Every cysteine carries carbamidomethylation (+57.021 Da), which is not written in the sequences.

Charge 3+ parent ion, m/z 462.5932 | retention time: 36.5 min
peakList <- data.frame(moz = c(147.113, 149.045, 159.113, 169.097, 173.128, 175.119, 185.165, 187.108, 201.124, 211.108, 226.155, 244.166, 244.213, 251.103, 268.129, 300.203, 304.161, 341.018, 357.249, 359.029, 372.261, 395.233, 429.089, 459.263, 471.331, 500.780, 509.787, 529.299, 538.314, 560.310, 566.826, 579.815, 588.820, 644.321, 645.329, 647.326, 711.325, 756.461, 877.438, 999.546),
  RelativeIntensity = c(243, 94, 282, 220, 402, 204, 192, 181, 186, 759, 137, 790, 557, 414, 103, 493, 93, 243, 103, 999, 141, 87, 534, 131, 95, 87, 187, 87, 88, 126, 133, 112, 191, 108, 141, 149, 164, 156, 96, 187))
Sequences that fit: {"VTSVNEGDIVKPK": "99%"}
Formula: C60H104N16O21; Monoisotopic mass: 1384.7562 Da; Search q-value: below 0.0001; Precursor neutral mass: 1384.758 Da; Residues the ladder does not order: V1-T2, S3-V4, N5-E6, G7-I9
Identified fragments:
m/z 147.113: y1
m/z 173.128: a2
m/z 201.124: b2
m/z 226.155: y2-H2O
m/z 244.166: y2
m/z 372.261: y3
m/z 471.331: y4
m/z 756.461: y7
m/z 999.546: y9

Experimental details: Sample source (organism): Entamoeba histolytica HM-1:IMSS. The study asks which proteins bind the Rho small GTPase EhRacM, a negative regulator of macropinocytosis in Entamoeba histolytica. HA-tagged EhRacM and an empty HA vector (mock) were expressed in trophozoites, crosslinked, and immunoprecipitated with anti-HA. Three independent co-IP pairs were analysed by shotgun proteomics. The protein sample was treated with trypsin for digestion. Mass spectrometer used: Orbitrap Fusion Lumos.